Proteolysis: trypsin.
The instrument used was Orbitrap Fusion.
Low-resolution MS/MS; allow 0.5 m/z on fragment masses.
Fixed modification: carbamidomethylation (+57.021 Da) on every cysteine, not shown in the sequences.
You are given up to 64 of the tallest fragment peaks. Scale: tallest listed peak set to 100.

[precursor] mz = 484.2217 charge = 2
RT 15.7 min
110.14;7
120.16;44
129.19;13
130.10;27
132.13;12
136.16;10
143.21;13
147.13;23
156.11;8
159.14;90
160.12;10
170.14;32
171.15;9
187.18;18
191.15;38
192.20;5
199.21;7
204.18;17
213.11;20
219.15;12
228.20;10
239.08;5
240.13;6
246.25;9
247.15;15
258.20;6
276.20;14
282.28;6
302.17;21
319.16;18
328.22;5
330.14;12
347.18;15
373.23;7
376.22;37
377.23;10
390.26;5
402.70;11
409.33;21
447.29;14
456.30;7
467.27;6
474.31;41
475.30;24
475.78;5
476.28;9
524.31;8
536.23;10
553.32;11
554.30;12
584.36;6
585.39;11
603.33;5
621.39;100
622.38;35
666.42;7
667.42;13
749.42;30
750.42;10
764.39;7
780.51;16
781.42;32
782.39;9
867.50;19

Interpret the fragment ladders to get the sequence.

For precursor m/z 484.2217 and charge 2+: neutral mass 966.429 Da.

y ladder from the C-terminus, baseline water + proton = 19.018:
y1 147.13: +128.11 = K/Q
y2 246.25: +99.12 = V
y3 409.33: +163.08 = Y
y4 524.31: +114.98 = D
y5 621.39: +97.08 = P
y6 781.42: +160.03 = C(+57.02)
Last y ion to MH+: 186.02 = W

For the matched peptide, WCPDYVK, the calculated mass is 966.427 Da. Note that the steps do not separate K from Q.

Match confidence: 0.99
Peak assignments: 147.13 y1+, 246.25 y2+, 409.33 y3+, 524.31 y4+, 621.39 y5+, 781.42 y6+, 347.18 b2+, 129.19 y1-H2O+, 130.10 y1-NH3+, 228.20 y2-H2O+, 603.33 y5-H2O+, 764.39 y6-NH3+, 319.16 a2+, 136.16 Y immonium, 622.38 y5+ isotope, 782.39 y6+ isotope